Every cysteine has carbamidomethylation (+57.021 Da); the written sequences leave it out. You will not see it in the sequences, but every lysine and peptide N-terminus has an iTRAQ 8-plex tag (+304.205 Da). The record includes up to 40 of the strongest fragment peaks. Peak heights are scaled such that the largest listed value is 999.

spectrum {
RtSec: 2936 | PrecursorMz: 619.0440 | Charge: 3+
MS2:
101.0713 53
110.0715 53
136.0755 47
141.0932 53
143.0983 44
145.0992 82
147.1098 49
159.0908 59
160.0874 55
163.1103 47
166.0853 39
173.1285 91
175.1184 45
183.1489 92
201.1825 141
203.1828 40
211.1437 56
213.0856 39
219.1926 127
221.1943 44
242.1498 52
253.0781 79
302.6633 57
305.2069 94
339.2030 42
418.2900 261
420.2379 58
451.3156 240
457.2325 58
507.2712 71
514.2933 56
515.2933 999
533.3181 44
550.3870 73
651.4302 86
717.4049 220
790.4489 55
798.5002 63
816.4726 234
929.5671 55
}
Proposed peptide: DSPLVIQFTVK (confidence 0.99)
Matched intensity: 28%
Bonds covered: 9 of 10
Measured neutral mass: 1854.110 Da
Stretches of unproven order: P3-L4
Peak assignments: 451.3156 y1, 550.3870 y2, 651.4302 y3, 798.5002 y4, 420.2379 b1, 507.2712 b2, 717.4049 b4, 816.4726 b5, 929.5671 b6, 101.0713 immonium Q

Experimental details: This one is from Penaeus vannamei. Recorded for this sample: material: hepatopancreas; treatment: white spot syndrome virus infection; time: 12 h post infection. Cleavage enzyme: trypsin. For these measurements the instrument was Q Exactive HF.